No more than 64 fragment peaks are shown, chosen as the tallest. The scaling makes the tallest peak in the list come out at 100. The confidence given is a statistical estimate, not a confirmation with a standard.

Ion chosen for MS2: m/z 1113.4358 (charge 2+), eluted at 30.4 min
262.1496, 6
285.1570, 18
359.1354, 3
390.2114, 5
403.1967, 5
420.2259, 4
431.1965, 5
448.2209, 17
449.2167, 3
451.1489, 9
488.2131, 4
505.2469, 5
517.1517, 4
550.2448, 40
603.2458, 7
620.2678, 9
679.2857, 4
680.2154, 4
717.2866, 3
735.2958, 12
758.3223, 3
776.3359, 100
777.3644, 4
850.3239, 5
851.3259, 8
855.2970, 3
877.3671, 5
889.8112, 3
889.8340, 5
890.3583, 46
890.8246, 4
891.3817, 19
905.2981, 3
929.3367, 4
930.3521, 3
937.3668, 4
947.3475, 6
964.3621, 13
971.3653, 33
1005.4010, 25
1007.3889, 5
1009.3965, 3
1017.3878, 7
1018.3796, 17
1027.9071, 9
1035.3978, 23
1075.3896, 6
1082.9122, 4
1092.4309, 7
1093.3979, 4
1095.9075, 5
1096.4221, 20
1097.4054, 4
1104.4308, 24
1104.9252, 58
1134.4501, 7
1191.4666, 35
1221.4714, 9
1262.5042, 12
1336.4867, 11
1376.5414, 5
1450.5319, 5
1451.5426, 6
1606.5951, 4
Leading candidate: GNIYGDDDNAGEDNPEC[+57.0215]QSR, 0.99
Calculated mass: 2224.8563 Da | Precursor error: +0.3 ppm
Fragment matches:
262.1496 → y2
390.2114 → y3
550.2448 → y4
679.2857 → y5
776.3359 → y6
1005.4010 → y8
1134.4501 → y9
1191.4666 → y10
1262.5042 → y11
1376.5414 → y12
1606.5951 → y14
889.8340 → y16^2
971.3653 → y17^2
1027.9071 → y18^2
285.1570 → b3
448.2209 → b4
505.2469 → b5
620.2678 → b6
735.2958 → b7
850.3239 → b8
964.3621 → b9
1035.3978 → b10
1092.4309 → b11
1221.4714 → b12
1336.4867 → b13
1450.5319 → b14
758.3223 → y6-H2O
431.1965 → b4-NH3
488.2131 → b5-NH3
603.2458 → b6-NH3
717.2866 → b7-H2O
947.3475 → b9-NH3
1017.3878 → b10-H2O
1018.3796 → b10-NH3
1075.3896 → b11-NH3
420.2259 → a4
1104.4308 → precursor-H2O^2
1104.9252 → precursor-NH3^2
451.1489 → internal YGDD
1451.5426 → b14 iso1

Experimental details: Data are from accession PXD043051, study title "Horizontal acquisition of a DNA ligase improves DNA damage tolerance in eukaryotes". Sample species: Adineta vaga. The sample: material: whole animal soluble protein extract. Proteins were cut into peptides with trypsin. The instrument used was timsTOF Pro.